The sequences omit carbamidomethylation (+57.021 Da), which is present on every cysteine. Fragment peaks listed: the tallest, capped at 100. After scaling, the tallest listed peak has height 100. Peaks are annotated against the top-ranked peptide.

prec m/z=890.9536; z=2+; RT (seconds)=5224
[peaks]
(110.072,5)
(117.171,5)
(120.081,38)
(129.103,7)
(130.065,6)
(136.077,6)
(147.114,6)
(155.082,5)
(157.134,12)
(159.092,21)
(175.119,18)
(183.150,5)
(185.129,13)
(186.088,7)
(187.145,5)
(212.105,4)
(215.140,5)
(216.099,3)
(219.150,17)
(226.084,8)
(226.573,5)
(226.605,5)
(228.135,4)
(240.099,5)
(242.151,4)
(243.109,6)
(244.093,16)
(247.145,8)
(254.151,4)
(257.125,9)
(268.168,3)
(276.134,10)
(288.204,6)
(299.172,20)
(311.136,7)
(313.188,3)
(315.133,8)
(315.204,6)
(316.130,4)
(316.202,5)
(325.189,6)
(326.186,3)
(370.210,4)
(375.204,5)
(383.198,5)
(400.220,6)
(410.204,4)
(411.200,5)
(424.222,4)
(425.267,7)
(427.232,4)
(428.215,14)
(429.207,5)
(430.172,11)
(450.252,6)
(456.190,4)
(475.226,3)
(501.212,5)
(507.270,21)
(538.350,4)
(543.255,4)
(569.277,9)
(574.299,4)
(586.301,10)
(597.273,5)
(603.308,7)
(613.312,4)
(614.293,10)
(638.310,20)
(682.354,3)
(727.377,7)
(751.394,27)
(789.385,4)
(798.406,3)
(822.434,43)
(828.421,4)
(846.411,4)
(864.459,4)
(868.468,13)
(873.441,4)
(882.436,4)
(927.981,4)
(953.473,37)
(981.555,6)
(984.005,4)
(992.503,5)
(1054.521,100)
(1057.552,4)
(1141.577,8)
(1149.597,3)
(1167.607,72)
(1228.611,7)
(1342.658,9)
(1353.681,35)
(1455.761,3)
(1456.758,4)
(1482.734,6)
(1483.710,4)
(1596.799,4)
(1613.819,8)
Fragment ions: 1054.521 y10 | 1167.607 y11 | 822.434 y8 | 120.081 imm(F) | 953.473 y9 | 1353.681 y12 | 751.394 y7 | 507.270 y5 | 159.092 imm(W) | 299.172 b3 | 638.310 y6 | 175.119 y1 | 244.093 int NQ(deam) | 428.215 b4 | 185.129 b2 | 157.134 a2 | 430.172 int NQ(deam)W | 614.293 b5 | 276.134 int GFA | 586.301 a5 | 315.133 int ANQ(deam) | 727.377 b6 | 186.088 int AN | 400.220 a4 | 1482.734 y13 | 450.252 y4 | 187.145 int LT-CO | 597.273 b5-NH3 | 501.212 int ANQ(deam)W | 215.140 int LT | 882.436 precursor-NH3++ | 828.421 b7 | 316.130 int Q(deam)W | 543.255 int NQ(deam)WL | 410.204 b4-H2O | 216.099 int NQ(deam)-CO | 1149.597 y11-H2O
Top hit: LANQ(deam)WLTMALMGGFAR
Probability: 98%
Other possibilities: -
Modifications: deamidation on Q4
Precursor mass error: +7.1 ppm
From protein: ATP synthase epsilon chain, chloroplastic (atpE, P09468)
Neutral mass: 1779.893 Da
Residues whose order the peaks leave open: L1-A2, G13-A15

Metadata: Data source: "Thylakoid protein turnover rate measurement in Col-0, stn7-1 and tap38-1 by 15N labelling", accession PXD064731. Material from Arabidopsis thaliana was analysed. Sample details: strain: Col-0; genotype: wild type; treatment: 15N metabolic labelling. The protease used was trypsin. Setup: Orbitrap Exploris 240, HCD.